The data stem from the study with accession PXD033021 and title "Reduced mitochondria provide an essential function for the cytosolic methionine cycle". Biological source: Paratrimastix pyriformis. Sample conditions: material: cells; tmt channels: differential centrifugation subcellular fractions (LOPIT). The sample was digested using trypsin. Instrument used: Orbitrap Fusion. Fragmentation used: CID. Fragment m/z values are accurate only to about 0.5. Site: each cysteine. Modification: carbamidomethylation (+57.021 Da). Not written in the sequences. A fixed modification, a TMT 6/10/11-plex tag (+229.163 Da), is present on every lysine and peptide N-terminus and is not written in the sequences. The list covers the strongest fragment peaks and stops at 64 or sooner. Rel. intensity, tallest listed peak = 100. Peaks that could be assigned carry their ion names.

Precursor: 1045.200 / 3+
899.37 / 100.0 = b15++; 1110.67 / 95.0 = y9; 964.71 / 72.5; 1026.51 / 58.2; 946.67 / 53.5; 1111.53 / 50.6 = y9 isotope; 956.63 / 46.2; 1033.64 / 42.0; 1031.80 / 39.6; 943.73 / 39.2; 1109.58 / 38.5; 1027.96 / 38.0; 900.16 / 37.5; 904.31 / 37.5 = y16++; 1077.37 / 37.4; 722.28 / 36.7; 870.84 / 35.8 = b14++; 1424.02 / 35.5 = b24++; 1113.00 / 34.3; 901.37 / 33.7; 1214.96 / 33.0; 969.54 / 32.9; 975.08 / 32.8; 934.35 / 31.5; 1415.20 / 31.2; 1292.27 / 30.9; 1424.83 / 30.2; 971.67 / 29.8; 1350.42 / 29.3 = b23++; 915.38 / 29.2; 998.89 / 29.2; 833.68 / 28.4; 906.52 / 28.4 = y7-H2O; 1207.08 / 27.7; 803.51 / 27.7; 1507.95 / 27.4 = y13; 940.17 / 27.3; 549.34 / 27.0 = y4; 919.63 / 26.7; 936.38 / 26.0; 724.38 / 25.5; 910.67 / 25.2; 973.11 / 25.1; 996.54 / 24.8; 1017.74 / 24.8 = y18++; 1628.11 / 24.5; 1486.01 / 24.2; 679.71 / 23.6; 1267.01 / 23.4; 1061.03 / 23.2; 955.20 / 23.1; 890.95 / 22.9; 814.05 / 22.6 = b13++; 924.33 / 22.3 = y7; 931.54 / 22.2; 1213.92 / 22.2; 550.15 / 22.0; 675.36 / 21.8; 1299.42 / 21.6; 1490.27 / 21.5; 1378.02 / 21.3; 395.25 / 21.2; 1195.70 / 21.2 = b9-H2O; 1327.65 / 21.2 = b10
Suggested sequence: M[Oxidation]PENALAQINDLANGILGEDM[Oxidation]INFLR [strong, 90%]
Modified residues: oxidation on M1 and oxidation on M21; Calculated monoisotopic mass: 3132.5787 Da; Bonds covered: 10 of 25; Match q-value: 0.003; Observed mass: 3132.578 Da; Order not fixed by the main ion series: M1-Q8, I9-N10, D11-A13, G18-E19, D20-I22, L25-R26